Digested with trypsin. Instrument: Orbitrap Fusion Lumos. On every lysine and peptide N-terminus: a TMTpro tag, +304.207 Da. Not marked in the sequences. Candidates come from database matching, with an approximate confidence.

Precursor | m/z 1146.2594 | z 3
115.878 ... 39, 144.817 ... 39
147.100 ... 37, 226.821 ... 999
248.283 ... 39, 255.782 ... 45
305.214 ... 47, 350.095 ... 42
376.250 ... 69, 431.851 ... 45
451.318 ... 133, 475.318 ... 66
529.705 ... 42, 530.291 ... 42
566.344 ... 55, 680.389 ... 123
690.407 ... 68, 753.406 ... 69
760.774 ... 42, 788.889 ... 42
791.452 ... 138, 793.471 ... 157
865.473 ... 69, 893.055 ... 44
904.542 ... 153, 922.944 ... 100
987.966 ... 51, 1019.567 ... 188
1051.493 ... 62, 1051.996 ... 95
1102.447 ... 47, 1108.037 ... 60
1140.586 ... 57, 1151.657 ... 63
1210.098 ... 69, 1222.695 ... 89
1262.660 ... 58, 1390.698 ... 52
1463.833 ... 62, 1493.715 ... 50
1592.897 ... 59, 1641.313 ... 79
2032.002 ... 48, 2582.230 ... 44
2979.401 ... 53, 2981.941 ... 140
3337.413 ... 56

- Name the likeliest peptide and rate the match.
  AVNTTLN[Deamidated]GGEQWMHEGAIATGTVINDK
Posterior probability: 98%
Other possibilities: none

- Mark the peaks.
  305.214 [tag ion], 376.250 [b1], 451.318 [y1], 475.318 [b2], 566.344 [y2], 680.389 [y3], 690.407 [b4], 791.452 [b5], 793.471 [y4], 865.473 [y14^2+], 904.542 [b6], 922.944 [b14^2+], 1019.567 [b7], 1051.493 [b17^2+], 1051.996 [b17^2+ 13C], 1108.037 [b18^2+], 1140.586 [prec-NH3^3+], 1151.657 [y8], 1222.695 [y9], 1262.660 [b10], 1390.698 [b11], 1463.833 [y12], 1493.715 [b26^2+]

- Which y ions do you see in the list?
  y1, y2, y3, y4, y8, y9, y12 and y14.

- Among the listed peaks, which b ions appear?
  b1, b2, b4, b5, b6, b7, b10, b11, b14, b17, b18 and b26.

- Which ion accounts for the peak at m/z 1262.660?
  The identity of the m/z 1262.660 peak is b10: the first 10 residues (AVNTTLNGGE), charge 1+.